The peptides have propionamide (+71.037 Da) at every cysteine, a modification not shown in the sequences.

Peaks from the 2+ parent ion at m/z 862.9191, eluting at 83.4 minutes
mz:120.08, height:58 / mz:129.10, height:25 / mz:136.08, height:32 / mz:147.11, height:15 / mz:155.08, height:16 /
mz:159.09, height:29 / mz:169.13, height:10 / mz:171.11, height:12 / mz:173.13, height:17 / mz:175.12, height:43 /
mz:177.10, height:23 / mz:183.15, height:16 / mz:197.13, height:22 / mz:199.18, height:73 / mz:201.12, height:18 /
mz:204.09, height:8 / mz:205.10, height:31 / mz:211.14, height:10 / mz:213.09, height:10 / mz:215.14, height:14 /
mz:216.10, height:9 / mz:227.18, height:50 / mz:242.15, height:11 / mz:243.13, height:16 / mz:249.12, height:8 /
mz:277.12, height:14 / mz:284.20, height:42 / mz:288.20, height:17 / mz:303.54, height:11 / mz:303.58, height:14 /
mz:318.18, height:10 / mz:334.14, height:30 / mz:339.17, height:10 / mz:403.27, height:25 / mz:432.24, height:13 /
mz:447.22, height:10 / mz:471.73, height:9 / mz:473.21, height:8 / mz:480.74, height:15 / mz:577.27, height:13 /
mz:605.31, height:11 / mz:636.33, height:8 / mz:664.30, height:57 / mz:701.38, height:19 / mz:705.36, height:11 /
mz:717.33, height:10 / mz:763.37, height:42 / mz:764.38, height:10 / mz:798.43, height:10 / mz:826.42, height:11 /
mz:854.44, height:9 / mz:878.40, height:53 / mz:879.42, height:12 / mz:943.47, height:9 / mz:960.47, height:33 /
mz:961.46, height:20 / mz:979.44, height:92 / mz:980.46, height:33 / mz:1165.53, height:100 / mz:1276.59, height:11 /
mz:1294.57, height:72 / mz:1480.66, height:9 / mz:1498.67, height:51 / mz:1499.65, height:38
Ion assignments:
- 175.12: y1
- 577.27: y4
- 664.30: y5
- 763.37: y6
- 878.40: y7
- 979.44: y8
- 1165.53: y9
- 1294.57: y10
- 1498.67: y12
- 227.18: b2
- 284.20: b3
- 473.21: y3-17
- 1480.66: y12-18
- 199.18: a2
- 171.11: internal LG
- 177.10: internal GF-28
- 205.10: internal GF
- 249.12: internal FE-28
- 277.12: internal FE
- 318.18: internal LGF
- 334.14: internal GFE
- 447.22: internal LGFE
- 120.08: imm(F)
- 159.09: imm(W)
Proposed peptides:
#1 LLGFEWTDVSSWER (0.99)
Elemental formula: C80H113N19O24; Monoisotopic mass: 1723.8206 Da; Bonds covered: 10 of 13; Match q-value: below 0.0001; Measured neutral mass: 1723.824 Da; Residues the ladder does not order: S11-E13

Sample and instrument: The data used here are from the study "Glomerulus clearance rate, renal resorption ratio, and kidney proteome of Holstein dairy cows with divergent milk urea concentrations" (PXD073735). The sample was obtained from Bos taurus. Sample conditions: strain: German Holstein; material: kidney cortex and medulla; medium: total mixed ration, 15% crude protein. Protein digestion was performed with trypsin. The mass spectrometer used for acquisition was Q Exactive HF.